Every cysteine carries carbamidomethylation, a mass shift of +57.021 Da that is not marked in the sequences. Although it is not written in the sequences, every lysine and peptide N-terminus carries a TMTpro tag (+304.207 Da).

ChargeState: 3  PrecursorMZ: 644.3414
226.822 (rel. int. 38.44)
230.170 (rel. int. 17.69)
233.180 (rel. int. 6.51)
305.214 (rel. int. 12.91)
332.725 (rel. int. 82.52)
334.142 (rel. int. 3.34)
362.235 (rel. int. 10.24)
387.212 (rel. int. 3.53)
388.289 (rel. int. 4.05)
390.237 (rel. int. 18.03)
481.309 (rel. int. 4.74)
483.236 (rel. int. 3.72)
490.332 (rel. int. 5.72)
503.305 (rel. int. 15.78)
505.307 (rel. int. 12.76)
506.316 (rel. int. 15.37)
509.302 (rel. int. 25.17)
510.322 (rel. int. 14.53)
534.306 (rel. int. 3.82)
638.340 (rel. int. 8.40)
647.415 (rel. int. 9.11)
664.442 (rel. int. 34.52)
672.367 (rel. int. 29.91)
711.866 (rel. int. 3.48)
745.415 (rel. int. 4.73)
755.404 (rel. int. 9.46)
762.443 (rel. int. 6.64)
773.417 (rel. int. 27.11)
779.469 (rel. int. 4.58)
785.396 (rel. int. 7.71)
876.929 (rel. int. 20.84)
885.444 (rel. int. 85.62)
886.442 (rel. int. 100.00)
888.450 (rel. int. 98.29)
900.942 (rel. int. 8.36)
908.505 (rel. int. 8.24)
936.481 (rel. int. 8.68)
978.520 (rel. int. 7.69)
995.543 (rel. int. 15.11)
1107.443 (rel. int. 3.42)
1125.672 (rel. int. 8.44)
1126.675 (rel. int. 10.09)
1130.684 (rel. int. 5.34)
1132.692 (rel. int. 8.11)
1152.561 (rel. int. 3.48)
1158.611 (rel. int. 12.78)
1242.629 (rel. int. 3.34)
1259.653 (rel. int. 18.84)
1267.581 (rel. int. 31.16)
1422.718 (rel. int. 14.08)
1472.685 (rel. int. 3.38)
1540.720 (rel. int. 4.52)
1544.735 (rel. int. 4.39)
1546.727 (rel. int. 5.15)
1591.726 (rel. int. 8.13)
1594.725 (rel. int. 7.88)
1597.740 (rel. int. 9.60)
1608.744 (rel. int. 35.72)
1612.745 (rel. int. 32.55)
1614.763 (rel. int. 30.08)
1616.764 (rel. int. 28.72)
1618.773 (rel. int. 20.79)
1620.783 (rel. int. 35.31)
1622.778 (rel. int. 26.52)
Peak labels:
  664.442 y3 +GKR
  332.725 y3^2+
  779.469 y4 +D
  390.237 y4^2+
  908.505 y5 +E
  995.543 y6 +S
  1158.611 y7 +Y
  1259.653 y8 +T
  1422.718 y9 +Y
  711.866 y9^2+
  785.396 y10^2+ +F
  362.235 b1 +G
  509.302 b2 +F
  672.367 b3 +Y
  773.417 b4 +T
  936.481 b5 +Y
  1152.561 b7 +SE
  1267.581 b8 +D
  647.415 y3-NH3
  762.443 y4-NH3
  978.520 y6-NH3
  1242.629 y8-NH3
  755.404 b4-H2O
  481.309 a2
  745.415 a4
  638.340 precursor-H2O^3+
  305.214 intact tag
Suggested sequence: GFYTYSEDGKR (0.99)
PTMs: only the fixed ones | Formula: C75[13C]14H133N17[15N]4O26 | Calculated mass: 1930.0082 Da | Matched intensity: 36% | Bond coverage: 8 of 10 | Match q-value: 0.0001 | Source protein: enoyl-CoA hydratase (Bd1836, Q6MM12) | Protein positions: 591-601 | Residues the ladder does not order: G9-R11

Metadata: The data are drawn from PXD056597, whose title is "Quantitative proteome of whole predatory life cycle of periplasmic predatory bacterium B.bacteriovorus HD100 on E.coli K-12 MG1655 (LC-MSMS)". Species sampled: Bdellovibrio bacteriovorus HD100. Experimental condition: strain: HD100 and K-12 MG1655; material: cell pellet; genotype: wild type; medium: Ca/HEPES buffer. Protease: trypsin. The instrument was Orbitrap Fusion Lumos.